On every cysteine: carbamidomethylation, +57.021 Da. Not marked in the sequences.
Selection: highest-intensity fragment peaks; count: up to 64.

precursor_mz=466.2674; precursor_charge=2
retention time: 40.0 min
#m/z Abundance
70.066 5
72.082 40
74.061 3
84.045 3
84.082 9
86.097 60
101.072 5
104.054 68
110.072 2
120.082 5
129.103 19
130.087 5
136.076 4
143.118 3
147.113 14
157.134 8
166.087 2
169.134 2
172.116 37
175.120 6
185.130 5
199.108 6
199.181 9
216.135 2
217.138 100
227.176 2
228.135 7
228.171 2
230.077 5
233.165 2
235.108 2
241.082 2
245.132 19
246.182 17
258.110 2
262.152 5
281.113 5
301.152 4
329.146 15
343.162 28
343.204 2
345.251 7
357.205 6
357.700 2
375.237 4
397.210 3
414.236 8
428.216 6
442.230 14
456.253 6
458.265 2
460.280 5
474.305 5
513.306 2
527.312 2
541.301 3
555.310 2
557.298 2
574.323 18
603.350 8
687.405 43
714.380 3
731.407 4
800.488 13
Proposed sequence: MLINDVVK
Chance of being right: 0.99
PTMs: none; Theoretical neutral mass: 930.5208 Da; Mass error: -0.6 ppm; Intensity explained: 74%; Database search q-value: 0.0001; Residues whose order the peaks leave open: none
Fragment ions:
m/z 72.082: Imm-V
m/z 84.082: Imm-K-17
m/z 86.097: Imm-L/I
m/z 104.054: Imm-M
m/z 129.103: y(1)-18
m/z 130.087: y(1)-17
m/z 147.113: y(1)
m/z 199.181: internal-LI-28
m/z 217.138: a(2)
m/z 227.176: internal-LI
m/z 228.135: internal-IN
m/z 228.171: y(2)-18
m/z 230.077: internal-ND
m/z 245.132: b(2)
m/z 246.182: y(2)
m/z 329.146: internal-NDV
m/z 343.162: internal-IND
m/z 345.251: y(3)
m/z 428.216: internal-NDVV
m/z 442.230: internal-INDV
m/z 460.280: y(4)
m/z 557.298: y(5)-17
m/z 574.323: y(5)
m/z 687.405: y(6)
m/z 800.488: y(7)

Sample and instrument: Source species: Fusarium graminearum. Recorded for this sample: extract: stress granule-enriched fraction. The protein sample was treated with trypsin for digestion. The spectra were recorded on Q Exactive.